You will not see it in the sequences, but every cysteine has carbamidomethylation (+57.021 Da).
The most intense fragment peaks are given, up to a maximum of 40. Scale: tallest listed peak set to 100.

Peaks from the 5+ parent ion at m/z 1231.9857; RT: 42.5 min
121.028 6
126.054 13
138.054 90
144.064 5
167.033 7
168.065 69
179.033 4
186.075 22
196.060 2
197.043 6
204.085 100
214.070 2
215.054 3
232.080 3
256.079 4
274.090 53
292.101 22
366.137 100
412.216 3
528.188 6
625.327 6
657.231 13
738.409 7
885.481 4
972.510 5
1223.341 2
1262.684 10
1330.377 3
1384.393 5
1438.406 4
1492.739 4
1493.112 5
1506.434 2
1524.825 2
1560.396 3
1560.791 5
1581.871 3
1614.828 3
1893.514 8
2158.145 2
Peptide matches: none found

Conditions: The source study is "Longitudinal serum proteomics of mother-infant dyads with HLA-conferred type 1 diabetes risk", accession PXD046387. The origin of the sample is Homo sapiens. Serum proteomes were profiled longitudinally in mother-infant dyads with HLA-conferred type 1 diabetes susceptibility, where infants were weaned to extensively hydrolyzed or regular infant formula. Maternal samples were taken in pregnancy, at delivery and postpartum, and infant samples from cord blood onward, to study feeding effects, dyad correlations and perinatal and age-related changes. The sample: material: serum; clinical group: HLA-conferred type 1 diabetes risk; time: time of delivery. Protein cleavage by trypsin. Instrument and fragmentation method: Q Exactive HF, HCD.